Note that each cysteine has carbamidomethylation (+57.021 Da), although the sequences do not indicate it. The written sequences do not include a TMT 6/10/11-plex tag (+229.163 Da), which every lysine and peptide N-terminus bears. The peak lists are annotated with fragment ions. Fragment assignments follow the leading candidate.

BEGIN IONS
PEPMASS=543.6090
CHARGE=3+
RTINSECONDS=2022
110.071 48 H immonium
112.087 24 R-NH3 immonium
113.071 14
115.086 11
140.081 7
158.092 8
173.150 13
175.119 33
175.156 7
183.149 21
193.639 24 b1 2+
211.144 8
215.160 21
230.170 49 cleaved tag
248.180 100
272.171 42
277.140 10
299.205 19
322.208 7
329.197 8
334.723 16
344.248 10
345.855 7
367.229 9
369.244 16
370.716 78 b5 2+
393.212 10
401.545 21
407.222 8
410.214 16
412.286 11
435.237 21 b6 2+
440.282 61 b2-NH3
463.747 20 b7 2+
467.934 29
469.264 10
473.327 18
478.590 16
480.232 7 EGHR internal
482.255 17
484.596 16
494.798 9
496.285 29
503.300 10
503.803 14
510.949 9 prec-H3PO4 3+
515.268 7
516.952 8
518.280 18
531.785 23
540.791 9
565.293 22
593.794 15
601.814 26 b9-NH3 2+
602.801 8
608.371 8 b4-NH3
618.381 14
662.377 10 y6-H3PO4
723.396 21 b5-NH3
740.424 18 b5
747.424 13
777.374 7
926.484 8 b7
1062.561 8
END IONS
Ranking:
* RAPADEGHRPLT[Phospho]: highly likely
Mods: phosphorylation on T12
Monoisotopic mass: 1627.8035 Da
Mass error: +1.0 ppm
From protein: Small integral membrane protein 13 (SMIM13, P0DJ93)
Position in protein: 80-91
Observed mass: 1627.805 Da
Residues the ladder does not order: A2-D5, H8-T12

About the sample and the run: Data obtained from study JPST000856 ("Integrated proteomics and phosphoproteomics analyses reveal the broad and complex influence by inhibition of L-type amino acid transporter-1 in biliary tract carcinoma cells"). This one is from Homo sapiens. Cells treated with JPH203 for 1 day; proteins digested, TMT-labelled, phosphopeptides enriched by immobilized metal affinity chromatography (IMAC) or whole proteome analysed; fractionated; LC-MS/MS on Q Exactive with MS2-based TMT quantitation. Proteolytic enzyme: trypsin. The instrument in this experiment was Q Exactive.